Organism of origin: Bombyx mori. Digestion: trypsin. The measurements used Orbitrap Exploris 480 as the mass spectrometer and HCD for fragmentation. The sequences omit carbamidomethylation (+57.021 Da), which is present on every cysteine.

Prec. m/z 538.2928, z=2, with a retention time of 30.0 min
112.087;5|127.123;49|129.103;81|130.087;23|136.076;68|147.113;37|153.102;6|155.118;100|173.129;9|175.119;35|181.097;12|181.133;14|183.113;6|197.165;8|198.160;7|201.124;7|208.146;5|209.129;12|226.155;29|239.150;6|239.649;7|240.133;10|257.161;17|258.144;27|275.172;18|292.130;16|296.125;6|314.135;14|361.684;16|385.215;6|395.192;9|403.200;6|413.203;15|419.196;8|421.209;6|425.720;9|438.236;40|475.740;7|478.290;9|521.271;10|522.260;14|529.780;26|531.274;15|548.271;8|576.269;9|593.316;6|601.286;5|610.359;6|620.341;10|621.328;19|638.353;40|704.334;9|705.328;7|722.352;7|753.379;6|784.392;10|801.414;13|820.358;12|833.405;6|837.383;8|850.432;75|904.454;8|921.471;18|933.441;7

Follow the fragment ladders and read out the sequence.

For the precursor at m/z 538.2928 in charge state 2+, the neutral mass is 1074.571 Da.

For the y series, read from the C-terminus and start from water plus a proton (19.018):
y1 147.113: +128.095 = K
y2 275.172: +128.059 = Q
y ion 753.379: +478.207 = residues not identified by this step
y ion 850.432: +97.053 = P
y ion 921.471: +71.039 = A
Remainder from the last y ion to MH+: 154.11 = K with the terminal +26.02

Stepping through the b ions from the N-terminus, beginning from a proton (1.007):
b1 155.118: +154.111 = K with the terminal +26.02
b2 226.155: +71.037 = A
b4 438.236: +212.081 = a mass that would fit D + P
b6 638.353: +200.117 = a mass that would fit L/I + S, or T + V
b7 801.414: +163.061 = Y
From the end of the b ladder to the whole peptide (MH+, less water): 256.15 = a mass that would fit K + Q

Joining the ladders at b 438.236 and y 753.379: 115.03 = D

Sequence with mass gaps: [Delta:H(2)C(2)]-KAPD(200.117 Da)YQK.

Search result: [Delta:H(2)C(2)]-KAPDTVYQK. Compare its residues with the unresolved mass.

The gap of 200.117 is TV, calculated 200.116.
Its calculated mass is 1074.571 Da, and the precursor gives 1074.571.

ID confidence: 0.90
Identified fragments: 127.12 a1+; 129.10 y1-H2O+; 130.09 y1-NH3+; 136.08 Imm-Y; 147.11 y1+; 155.12 b1+; 173.13 internal TV-CO; 183.11 internal TV-H2O; 198.16 a2+; 201.12 internal TV; 208.15 b2-H2O+; 209.13 b2-NH3+; 226.16 b2+; 257.16 y2-H2O+; 258.14 y2-NH3+; 275.17 y2+; 292.13 internal YQ; 296.13 internal PDT-H2O; 314.14 internal PDT; 413.20 internal PDTV; 421.21 b4-NH3+; 425.72 y7++; 438.24 b4+; 521.27 b5-H2O+; 522.26 b5-NH3+; 529.78 precursor-NH3++; 576.27 internal PDTVY; 610.36 a6+; 620.34 b6-H2O+; 621.33 b6-NH3+; 638.35 b6+; 753.38 y6+; 784.39 b7-NH3+; 801.41 b7+; 833.41 y7-NH3+; 850.43 y7+; 921.47 y8+